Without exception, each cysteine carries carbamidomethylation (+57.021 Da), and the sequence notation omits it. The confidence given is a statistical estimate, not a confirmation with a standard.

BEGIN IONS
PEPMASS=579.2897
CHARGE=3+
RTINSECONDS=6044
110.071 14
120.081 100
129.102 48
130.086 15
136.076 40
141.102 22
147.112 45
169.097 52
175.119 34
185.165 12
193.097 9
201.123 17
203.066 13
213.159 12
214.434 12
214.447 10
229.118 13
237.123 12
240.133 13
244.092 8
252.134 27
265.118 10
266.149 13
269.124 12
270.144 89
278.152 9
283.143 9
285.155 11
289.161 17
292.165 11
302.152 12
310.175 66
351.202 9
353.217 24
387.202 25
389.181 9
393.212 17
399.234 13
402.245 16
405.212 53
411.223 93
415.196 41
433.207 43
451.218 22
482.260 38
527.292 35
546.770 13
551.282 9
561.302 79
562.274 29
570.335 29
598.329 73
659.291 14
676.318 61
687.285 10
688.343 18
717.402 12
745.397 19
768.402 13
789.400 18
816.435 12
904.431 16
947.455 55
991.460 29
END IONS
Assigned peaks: 120.081 = imm(F), 175.119 = y1, 289.161 = y2, 399.234 = b3, 402.245 = y3, 527.292 = b4, 562.274 = y4, 570.335 = a5, 598.329 = b5, 659.291 = y5-NH3, 676.318 = y5, 717.402 = a6, 745.397 = b6, 789.400 = y6, 904.431 = y7, 947.455 = b8, 991.460 = y8
Top candidate: RLEQAFSDLNCLNR (99%)
Elemental formula: C72H118N24O24S; Intensity explained: 33%; Cleavages seen: 11 of 13; Neutral mass: 1734.847 Da

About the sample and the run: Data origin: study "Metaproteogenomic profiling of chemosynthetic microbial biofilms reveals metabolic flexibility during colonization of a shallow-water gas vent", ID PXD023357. Enzyme used for proteolysis: trypsin.